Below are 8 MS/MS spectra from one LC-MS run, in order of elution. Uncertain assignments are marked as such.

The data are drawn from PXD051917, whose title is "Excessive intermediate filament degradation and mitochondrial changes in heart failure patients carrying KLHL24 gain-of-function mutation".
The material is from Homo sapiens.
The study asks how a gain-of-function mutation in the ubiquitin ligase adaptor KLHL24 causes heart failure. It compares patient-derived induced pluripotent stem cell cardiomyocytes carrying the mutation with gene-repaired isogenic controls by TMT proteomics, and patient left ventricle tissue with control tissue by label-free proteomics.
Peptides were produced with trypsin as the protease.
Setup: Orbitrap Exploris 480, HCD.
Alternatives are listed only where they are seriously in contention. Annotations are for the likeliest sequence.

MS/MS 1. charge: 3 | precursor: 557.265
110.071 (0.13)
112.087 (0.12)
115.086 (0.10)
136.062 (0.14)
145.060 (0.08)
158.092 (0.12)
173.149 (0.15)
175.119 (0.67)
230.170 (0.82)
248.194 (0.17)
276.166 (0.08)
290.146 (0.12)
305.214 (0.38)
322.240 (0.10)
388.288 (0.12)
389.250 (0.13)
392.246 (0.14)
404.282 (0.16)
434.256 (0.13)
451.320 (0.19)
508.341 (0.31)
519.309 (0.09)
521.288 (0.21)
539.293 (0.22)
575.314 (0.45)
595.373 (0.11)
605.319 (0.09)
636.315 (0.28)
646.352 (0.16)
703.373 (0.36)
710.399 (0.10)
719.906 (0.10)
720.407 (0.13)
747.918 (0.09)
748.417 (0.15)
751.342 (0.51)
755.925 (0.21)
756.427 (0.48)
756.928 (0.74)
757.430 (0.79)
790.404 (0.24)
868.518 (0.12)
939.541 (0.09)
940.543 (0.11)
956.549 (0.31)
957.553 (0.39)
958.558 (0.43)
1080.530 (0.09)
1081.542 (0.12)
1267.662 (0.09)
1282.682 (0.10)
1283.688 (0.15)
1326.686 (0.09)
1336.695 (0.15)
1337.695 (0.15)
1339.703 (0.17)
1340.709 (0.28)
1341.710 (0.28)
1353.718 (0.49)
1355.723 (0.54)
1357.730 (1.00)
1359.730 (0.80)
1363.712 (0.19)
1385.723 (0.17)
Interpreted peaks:
- 175.119: y1
- 276.166: y2
- 389.250: y3
- 575.314: y5
- 646.352: y6
- 703.373: y7
- 790.404: y8
- 392.246: b1
- 521.288: b2
- 636.315: b3
- 751.342: b4
- 158.092: y1-NH3
- 112.087: R-NH3 immonium
- 305.214: intact tag
Rank 1: [TMTpro]-SEDDESGAGELTR, probability 99%
Theoretical neutral mass: 1668.7763 Da
Neutral mass: 1668.773 Da

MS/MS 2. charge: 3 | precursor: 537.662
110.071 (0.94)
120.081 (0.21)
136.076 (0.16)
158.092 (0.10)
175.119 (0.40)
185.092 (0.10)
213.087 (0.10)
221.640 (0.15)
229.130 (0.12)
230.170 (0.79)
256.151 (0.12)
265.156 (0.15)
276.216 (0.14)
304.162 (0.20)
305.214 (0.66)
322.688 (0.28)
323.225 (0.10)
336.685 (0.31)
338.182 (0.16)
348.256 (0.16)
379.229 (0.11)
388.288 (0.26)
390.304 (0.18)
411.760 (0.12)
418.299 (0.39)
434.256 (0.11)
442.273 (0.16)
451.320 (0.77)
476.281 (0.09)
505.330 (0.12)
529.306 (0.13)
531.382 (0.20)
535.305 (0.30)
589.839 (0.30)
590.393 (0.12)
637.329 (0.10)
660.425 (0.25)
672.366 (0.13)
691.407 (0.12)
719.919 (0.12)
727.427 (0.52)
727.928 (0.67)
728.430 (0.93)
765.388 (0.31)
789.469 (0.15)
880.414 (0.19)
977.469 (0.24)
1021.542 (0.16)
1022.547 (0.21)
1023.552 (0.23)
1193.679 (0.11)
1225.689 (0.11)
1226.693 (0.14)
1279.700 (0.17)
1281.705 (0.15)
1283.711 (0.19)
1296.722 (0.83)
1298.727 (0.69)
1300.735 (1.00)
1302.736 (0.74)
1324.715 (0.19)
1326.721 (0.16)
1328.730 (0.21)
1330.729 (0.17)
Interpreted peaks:
- 451.320: y1
- 411.760: y4²⁺
- 476.281: y5²⁺
- 1193.679: y7
- 418.299: b1
- 531.382: b2
- 660.425: b3
- 789.469: b4
- 590.393: y2-NH3
- 390.304: a1
- 305.214: intact tag
Rank 1: [TMTpro]-LIEESQRK[TMTpro], probability 90%
Theoretical neutral mass: 1609.9649 Da
Neutral mass: 1609.964 Da

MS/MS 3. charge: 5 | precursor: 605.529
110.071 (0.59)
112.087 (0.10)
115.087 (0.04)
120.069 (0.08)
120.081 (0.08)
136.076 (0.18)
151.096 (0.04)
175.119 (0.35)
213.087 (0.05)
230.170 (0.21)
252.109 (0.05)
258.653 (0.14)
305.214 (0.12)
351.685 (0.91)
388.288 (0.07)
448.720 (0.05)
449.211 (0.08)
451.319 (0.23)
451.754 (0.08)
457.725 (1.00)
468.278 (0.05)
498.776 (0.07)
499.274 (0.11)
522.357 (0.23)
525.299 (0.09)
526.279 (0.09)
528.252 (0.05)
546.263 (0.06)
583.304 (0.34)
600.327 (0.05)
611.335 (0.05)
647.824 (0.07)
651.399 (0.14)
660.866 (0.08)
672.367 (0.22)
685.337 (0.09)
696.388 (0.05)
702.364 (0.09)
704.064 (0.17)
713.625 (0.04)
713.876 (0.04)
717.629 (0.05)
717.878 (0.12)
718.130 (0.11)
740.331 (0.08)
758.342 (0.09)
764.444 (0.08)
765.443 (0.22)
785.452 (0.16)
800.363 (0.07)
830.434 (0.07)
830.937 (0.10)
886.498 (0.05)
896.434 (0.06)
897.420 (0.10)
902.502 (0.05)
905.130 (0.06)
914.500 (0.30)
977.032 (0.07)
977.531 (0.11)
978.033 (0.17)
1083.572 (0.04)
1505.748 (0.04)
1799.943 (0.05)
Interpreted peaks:
- 175.119: y1
- 258.653: y4²⁺
- 702.364: y6
- 351.685: y6²⁺
- 457.725: y8²⁺
- 468.278: b1
- 583.304: b2
- 696.388: b3
- 498.776: b6²⁺
- 660.866: b9²⁺
- 704.064: b13³⁺
- 499.274: y4-NH3
- 685.337: y6-NH3
- 800.363: y7-NH3
- 896.434: y8-H2O
- 897.420: y8-NH3
- 448.720: y8-H2O²⁺
- 449.211: y8-NH3²⁺
- 1799.943: y13-H2O
- 213.087: internal-DP
- 112.087: R-NH3 immonium
- 136.076: Y immonium
- 305.214: intact tag
Rank 1: [TMTpro]-YDLSGRPLNIK[TMTpro]EDPDGENARR, probability 90%
Theoretical neutral mass: 3022.6081 Da
Neutral mass: 3022.609 Da
Looks chimeric with: [TMTpro]-GYFLEHNEAK[TMTpro], charge 3, m/z 606.00; its peaks: y1 451.319, y2 522.357, b2 525.299, y3 651.399, b3 672.367, y4 765.443, b4 785.452, y5 902.502

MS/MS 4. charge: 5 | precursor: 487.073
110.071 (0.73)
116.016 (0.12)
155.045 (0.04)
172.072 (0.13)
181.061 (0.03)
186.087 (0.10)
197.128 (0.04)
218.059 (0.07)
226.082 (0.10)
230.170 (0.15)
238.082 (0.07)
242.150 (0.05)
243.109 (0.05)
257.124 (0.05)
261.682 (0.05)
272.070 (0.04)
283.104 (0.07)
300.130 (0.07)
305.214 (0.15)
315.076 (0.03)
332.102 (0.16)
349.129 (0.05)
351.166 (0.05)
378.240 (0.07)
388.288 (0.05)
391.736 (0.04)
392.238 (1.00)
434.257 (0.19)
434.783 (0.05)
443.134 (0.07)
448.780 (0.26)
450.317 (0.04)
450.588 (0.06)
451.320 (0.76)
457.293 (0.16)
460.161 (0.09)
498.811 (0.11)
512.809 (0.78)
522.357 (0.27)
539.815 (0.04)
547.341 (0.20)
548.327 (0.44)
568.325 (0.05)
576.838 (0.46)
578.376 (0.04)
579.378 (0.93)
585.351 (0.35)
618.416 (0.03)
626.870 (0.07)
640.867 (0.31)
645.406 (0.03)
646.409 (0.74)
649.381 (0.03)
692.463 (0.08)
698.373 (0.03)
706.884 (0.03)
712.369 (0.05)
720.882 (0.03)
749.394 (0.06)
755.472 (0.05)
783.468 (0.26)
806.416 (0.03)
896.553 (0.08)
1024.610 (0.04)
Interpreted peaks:
- 451.320: y1
- 522.357: y2
- 261.682: y2²⁺
- 579.378: y3
- 692.463: y4
- 434.257: b1
- 547.341: b2
- 646.409: b3
- 783.468: b4
- 392.238: b4²⁺
- 896.553: b5
- 448.780: b5²⁺
- 1024.610: b6
- 512.809: b6²⁺
- 548.327: b7²⁺
- 576.838: b8²⁺
- 640.867: b9²⁺
- 720.882: b10²⁺
- 749.394: b11²⁺
- 806.416: b12²⁺
- 539.815: b7-NH3²⁺
- 568.325: b8-NH3²⁺
- 712.369: b10-NH3²⁺
- 618.416: a3
- 755.472: a4
- 172.072: internal-GN
- 186.087: internal-GQ
- 218.059: internal-C[Carbamidomethyl]G
- 242.150: internal-IQ
- 243.109: internal-NQ
- 257.124: internal-QAG
- 300.130: internal-GNQ
- 332.102: internal-C[Carbamidomethyl]GN
- 460.161: internal-QC[Carbamidomethyl]GN
- 110.071: H immonium
- 305.214: intact tag
Rank 1: [TMTpro]-EIVHIQAGQC[Carbamidomethyl]GNQIGAK[TMTpro], probability 50% / [TMTpro]-EIVHLQAGQC[Carbamidomethyl]GNQIGAK[TMTpro], probability 50%
These differ only by I and L, which have the same mass.
Neutral mass: 2430.329 Da

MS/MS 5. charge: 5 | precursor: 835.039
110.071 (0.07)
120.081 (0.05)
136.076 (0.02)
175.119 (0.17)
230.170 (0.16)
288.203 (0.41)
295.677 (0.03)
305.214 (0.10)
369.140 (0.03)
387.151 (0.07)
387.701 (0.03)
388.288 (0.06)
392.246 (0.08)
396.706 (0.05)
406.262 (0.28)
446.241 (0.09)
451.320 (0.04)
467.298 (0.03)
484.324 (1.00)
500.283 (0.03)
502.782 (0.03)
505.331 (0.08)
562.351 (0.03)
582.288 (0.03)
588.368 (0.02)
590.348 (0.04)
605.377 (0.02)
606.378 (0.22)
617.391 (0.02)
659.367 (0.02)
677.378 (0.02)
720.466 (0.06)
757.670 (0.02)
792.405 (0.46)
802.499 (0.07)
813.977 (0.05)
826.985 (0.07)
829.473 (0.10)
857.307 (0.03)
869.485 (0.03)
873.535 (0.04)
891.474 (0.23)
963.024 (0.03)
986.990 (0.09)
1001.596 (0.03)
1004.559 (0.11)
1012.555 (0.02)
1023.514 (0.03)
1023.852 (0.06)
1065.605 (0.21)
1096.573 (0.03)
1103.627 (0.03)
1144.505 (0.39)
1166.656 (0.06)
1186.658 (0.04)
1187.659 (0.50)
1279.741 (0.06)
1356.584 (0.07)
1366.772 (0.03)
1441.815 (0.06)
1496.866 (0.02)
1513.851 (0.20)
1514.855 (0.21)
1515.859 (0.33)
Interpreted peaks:
- 175.119: y1
- 288.203: y2
- 500.283: y4
- 1144.505: y10
- 1356.584: y12
- 986.990: y15²⁺
- 1023.514: y21³⁺
- 406.262: b1
- 590.348: b3
- 677.378: b4
- 792.405: b5
- 891.474: b6
- 1004.559: b7
- 1103.627: b8
- 659.367: b4-H2O
- 562.351: a3
- 387.151: internal-PSSD
- 617.391: internal-PSK[TMTpro]
- 829.473: internal-PSK[TMTpro]PD
- 110.071: H immonium
- 120.081: F immonium
- 136.076: Y immonium
- 305.214: intact tag
- 1023.852: y21³⁺ iso1
Rank 1: [TMTpro]-TPSSDVLVFDYTK[TMTpro]HPSK[TMTpro]PDPSGEC[Carbamidomethyl]NPDLR, probability 90%
Theoretical neutral mass: 4170.1513 Da
Neutral mass: 4170.159 Da

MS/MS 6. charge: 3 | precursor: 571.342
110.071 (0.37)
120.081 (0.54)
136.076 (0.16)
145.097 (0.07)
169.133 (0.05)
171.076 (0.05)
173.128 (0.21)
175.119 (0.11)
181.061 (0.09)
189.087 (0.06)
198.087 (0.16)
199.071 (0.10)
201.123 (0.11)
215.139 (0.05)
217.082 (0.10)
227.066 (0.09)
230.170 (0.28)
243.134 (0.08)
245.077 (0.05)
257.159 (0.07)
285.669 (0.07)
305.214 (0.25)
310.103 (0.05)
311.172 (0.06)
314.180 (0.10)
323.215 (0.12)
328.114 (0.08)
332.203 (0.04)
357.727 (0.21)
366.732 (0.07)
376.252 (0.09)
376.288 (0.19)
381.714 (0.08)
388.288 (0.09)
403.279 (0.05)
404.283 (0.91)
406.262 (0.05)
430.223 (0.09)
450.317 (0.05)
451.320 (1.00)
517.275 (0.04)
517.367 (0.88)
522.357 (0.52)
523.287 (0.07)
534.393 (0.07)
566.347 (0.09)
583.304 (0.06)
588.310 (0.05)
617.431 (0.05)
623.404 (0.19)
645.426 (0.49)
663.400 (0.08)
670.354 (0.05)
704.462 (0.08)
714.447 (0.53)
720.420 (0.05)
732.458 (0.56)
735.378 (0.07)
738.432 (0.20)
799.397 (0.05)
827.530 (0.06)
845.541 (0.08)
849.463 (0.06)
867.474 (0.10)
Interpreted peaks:
- 451.320: y1
- 522.357: y2
- 623.404: y3
- 738.432: y4
- 867.474: y5
- 404.283: b1
- 517.367: b2
- 645.426: b3
- 732.458: b4
- 845.541: b5
- 720.420: y4-H2O
- 849.463: y5-H2O
- 714.447: b4-H2O
- 827.530: b5-H2O
- 376.288: a1
- 617.431: a3
- 704.462: a4
- 173.128: internal-SL-CO
- 189.087: internal-DT-CO
- 199.071: internal-DT-H2O
- 201.123: internal-SL
- 215.139: internal-LE-CO
- 217.082: internal-DT
- 227.066: internal-ED-H2O
- 243.134: internal-LE
- 245.077: internal-ED
- 305.214: intact tag
Rank 1: [TMTpro]-VIQSLEDTAK[TMTpro], probability 99%
Theoretical neutral mass: 1711.0013 Da
Neutral mass: 1711.004 Da

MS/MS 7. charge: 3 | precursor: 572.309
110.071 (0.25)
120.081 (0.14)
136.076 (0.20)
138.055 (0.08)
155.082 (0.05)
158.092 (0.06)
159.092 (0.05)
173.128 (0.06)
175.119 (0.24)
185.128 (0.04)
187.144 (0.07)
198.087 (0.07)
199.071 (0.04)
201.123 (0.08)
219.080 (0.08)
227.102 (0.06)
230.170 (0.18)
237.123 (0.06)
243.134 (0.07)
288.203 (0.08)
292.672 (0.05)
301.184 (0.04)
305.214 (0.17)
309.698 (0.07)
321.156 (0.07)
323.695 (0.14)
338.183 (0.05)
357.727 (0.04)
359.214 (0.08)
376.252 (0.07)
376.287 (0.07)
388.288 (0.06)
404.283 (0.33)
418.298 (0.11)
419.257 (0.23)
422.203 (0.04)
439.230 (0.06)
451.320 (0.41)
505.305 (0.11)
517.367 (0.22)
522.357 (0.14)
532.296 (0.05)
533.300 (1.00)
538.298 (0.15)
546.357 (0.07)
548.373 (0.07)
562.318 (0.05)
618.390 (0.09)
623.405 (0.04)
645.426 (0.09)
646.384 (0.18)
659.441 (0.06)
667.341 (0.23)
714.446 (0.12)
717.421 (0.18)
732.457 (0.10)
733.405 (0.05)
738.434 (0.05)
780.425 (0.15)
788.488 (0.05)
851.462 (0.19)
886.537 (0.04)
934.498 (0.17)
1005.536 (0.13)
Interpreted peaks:
- 175.119: y1
- 338.183: y2
- 439.230: y3
- 538.298: y4
- 667.341: y5
- 780.425: y6
- 851.462: y7
- 419.257: b1
- 533.300: b2
- 646.384: b3
- 717.421: b4
- 158.092: y1-NH3
- 321.156: y2-NH3
- 422.203: y3-NH3
- 934.498: y8-CH4SO
- 1005.536: y9-CH4SO
- 505.305: a2
- 618.390: a3
- 173.128: internal-VT-CO
- 185.128: internal-IA
- 201.123: internal-VT
- 219.080: internal-AM[Oxidation]
- 243.134: internal-LE
- 136.076: Y immonium
- 305.214: intact tag
Rank 1: [TMTpro]-NNIAM[Oxidation]ALEVTYR, probability 99%
Theoretical neutral mass: 1713.9044 Da
Neutral mass: 1713.905 Da
Looks chimeric with: [TMTpro]-VIQSLEDTAK[TMTpro], charge 3, m/z 571.34; its peaks: y1 451.320, b2 517.367, y2 522.357, y3 623.405, b3 645.426, b4 732.457, y4 738.434

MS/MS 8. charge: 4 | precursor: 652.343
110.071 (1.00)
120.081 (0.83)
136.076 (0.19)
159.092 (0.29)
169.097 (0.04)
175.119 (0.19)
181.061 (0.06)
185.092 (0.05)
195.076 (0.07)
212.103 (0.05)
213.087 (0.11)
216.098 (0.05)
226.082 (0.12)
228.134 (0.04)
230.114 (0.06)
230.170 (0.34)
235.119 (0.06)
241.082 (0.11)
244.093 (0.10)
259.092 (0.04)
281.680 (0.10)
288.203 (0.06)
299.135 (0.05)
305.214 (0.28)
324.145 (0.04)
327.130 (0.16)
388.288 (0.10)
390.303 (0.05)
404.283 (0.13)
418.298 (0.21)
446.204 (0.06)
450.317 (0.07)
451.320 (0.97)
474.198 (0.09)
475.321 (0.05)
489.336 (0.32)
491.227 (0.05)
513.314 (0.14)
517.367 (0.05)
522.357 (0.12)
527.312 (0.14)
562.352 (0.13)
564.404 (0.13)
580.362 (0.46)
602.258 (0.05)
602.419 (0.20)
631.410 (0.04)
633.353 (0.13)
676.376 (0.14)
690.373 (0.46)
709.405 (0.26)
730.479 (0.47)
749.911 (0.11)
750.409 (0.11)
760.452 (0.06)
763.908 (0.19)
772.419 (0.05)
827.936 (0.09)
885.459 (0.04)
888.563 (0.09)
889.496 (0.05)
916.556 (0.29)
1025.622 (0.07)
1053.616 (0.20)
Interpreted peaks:
- 451.320: y1
- 580.362: y2
- 709.405: y3
- 418.298: b1
- 489.336: b2
- 602.419: b3
- 730.479: b4
- 916.556: b5
- 1053.616: b6
- 527.312: b6²⁺
- 633.353: b8²⁺
- 690.373: b9²⁺
- 763.908: b10²⁺
- 827.936: b11²⁺
- 562.352: y2-H2O
- 281.680: y2-H2O²⁺
- 390.303: a1
- 888.563: a5
- 1025.622: a6
- 185.092: internal-PD-CO
- 213.087: internal-PD
- 216.098: internal-NE-CO
- 226.082: internal-NE-H2O
- 235.119: internal-HP
- 241.082: internal-EE-H2O
- 244.093: internal-NE
- 259.092: internal-EE
- 324.145: internal-WH
- 327.130: internal-PDN
- 474.198: internal-PDNF
- 602.258: internal-PDNFQ
- 110.071: H immonium
- 120.081: F immonium
- 159.092: W immonium
- 305.214: intact tag
Rank 1: [TMTpro]-LALQWHPDNFQNEEEK[TMTpro], probability 99%
Theoretical neutral mass: 2605.3422 Da
Neutral mass: 2605.343 Da